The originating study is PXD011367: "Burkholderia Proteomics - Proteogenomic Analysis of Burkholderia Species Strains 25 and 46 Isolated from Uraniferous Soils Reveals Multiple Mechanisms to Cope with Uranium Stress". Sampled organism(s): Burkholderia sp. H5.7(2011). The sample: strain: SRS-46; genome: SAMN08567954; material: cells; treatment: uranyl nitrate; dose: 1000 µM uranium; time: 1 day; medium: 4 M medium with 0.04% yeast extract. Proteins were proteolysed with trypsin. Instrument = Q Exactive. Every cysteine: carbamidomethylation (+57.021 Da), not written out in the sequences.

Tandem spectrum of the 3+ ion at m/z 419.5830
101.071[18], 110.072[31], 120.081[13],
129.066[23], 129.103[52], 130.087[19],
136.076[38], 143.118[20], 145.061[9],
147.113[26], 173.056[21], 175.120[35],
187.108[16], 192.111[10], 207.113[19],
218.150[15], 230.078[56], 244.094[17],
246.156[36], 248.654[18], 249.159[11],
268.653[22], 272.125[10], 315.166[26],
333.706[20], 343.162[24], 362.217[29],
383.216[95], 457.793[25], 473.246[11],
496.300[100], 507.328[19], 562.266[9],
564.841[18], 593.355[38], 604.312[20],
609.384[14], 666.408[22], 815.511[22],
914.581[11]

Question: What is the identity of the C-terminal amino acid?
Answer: It is lysine (K).

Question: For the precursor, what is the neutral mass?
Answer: With 1.00728 as the proton mass, (m/z − 1.00728) × 3 = 1255.727 Da.

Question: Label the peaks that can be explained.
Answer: 147.11 -> y1+; 218.15 -> y2+; 815.51 -> y7+; 914.58 -> y8+; 457.79 -> y8++; 507.33 -> y9++; 564.84 -> y10++; 593.36 -> y11++; 129.07 -> b2+; 244.09 -> b3+; 343.16 -> b4+; 129.10 -> y1-H2O+; 130.09 -> y1-NH3+; 383.22 -> b8-NH3++; 101.07 -> a2+; 315.17 -> a4+; 272.13 -> internal-GDV

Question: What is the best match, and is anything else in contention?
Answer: AGDVVAIREKAK - 0.99
Probable second peptide in the scan: DGGLIHAR (2+, m/z 419.73): 173.06 -> b2+; 175.12 -> y1+; 230.08 -> b3+; 246.16 -> y2+; 496.30 -> y4+; 609.38 -> y5+; 666.41 -> y6+